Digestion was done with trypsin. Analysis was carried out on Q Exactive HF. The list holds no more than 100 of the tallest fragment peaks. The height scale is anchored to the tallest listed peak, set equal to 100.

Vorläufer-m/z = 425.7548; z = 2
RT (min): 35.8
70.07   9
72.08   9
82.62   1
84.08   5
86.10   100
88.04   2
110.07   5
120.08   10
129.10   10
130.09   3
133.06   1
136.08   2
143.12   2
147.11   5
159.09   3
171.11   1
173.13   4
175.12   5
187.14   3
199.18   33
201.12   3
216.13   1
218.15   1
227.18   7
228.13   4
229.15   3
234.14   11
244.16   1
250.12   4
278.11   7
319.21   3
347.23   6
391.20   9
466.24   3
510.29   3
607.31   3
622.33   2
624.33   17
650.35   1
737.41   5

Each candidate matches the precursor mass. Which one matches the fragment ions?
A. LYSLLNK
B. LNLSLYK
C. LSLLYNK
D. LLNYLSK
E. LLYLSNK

Choose D, LLNYLSK. The counts of b and y ions that match are 3 for A, 4 for B, 3 for C, 6 for D and 4 for E.

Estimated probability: 99%
Labelled peaks: L/I immonium (86.10), a2 (199.18), y5 (624.33), y2 (234.14), y1-H2O (129.10), internal-LNY (391.20), internal-NY (278.11), b2 (227.18), y3 (347.23), y1 (147.11), K-NH3 immonium (84.08), internal-NY-CO (250.12), internal-LS-CO (173.13), internal-LN (228.13), y5-NH3 (607.31), y1-NH3 (130.09), y4 (510.29), internal-LS (201.12), Y immonium (136.08), y2-H2O (216.13)